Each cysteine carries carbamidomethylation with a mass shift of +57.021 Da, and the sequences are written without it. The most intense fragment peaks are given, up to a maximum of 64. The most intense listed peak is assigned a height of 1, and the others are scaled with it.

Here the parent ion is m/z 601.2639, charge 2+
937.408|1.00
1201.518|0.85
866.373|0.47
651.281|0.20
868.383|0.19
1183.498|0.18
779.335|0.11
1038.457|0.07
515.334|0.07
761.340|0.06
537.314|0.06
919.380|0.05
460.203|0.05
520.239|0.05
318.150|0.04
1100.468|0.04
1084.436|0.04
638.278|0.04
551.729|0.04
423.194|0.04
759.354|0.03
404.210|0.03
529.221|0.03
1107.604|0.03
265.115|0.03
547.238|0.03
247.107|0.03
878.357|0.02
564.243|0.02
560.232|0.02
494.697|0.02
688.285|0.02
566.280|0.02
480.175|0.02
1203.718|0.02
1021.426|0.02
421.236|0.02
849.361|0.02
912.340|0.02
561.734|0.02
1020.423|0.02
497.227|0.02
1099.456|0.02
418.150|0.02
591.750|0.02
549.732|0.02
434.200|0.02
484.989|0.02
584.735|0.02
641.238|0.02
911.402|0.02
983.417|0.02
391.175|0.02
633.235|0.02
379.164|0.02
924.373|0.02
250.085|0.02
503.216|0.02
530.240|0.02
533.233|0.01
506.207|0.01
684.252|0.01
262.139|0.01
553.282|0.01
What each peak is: 262.139 (y(2)+ +DK), 404.210 (y(4)+ +AA), 564.243 (y(5)+ +C), 651.281 (y(6)+ +S), 779.335 (y(7)+ +Q), 866.373 (y(8)+ +S), 937.408 (y(9)+ +A), 1038.457 (y(10)+ +T), 265.115 (b(2)+ +YT), 423.194 (b(4)+ +AS), 638.278 (b(6)+ +QS), 919.380 (y(9)-H2O+), 460.203 (y(9)-H2O++), 1020.423 (y(10)-H2O+), 1021.426 (y(10)-NH3+), 247.107 (b(2)-H2O+), 318.150 (b(3)-H2O+), 533.233 (b(5)-H2O+), 1201.518 (prec+)
Assignment: YTASQSCAADK
Confidence: 0.99
Mods: only the fixed ones; Monoisotopic mass: 1200.5081 Da; Precursor error: +4.3 ppm; Residues whose order the peaks leave open: D10-K11

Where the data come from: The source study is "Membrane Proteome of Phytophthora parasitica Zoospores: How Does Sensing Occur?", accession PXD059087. The sample is from Phytophthora nicotianae. Digestion was done with trypsin. Analysis was carried out on timsTOF Pro.